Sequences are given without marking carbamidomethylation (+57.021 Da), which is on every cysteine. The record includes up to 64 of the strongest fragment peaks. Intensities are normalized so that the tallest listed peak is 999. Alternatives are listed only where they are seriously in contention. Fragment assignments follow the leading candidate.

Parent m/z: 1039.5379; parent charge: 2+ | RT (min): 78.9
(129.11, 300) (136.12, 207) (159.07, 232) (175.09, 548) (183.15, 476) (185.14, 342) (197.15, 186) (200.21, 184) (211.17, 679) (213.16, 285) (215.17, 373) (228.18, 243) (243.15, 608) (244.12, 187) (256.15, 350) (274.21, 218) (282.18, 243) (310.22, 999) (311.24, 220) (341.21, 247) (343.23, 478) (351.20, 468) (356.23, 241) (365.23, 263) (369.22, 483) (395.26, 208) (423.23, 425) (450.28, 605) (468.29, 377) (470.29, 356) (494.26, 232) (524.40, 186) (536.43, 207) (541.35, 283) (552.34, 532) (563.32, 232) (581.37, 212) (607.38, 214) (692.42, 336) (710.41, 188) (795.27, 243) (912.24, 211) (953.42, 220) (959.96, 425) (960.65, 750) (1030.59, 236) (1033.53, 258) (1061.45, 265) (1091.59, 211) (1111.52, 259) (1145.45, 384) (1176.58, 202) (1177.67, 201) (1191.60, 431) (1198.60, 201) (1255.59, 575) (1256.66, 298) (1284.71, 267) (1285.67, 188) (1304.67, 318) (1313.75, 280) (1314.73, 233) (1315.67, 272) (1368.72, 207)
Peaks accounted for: 365.23 y3, 494.26 y4, 607.38 y5, 795.27 y7, 953.42 y9, 1111.52 y11, 1198.60 y12, 1255.59 y13, 1368.72 y14, 912.24 y18²⁺, 960.65 y19²⁺, 159.07 b2, 256.15 b3, 369.22 b4, 468.29 b5, 581.37 b6, 710.41 b7, 129.11 y1-H2O, 200.21 y2-H2O, 351.20 b4-H2O, 450.28 b5-H2O, 563.32 b6-H2O, 692.42 b7-H2O, 228.18 a3, 341.21 a4, 1030.59 prec-H2O²⁺, 1256.66 y13 13C
Candidate: SAPLVLEIGSGTGTSTLEM(+15.99)AK (prob. 99%)
Elemental formula: C88H152N22O33S | Calculated monoisotopic mass: 2077.0613 Da | Error: -0.0 ppm | Explained intensity: 40% | Backbone bonds with an ion: 14 of 20 | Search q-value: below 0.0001 | Species: Mycolicibacterium smegmatis | Precursor neutral mass: 2077.061 Da | Residues the ladder does not order: S1-A2, G11-T12, G13-T14, S15-T16, M19-K21

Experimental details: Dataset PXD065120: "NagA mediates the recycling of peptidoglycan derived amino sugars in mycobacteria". The analysed material came from Mycolicibacterium smegmatis. The sample: material: whole cells; medium: Middlebrook 7H9; time: mid-exponential phase (OD600 0.8); genotype: nagA deletion mutant. Protein cleavage by trypsin. Which instrument? Orbitrap Fusion. Fragments were measured at unit resolution, so match them within 0.5 m/z.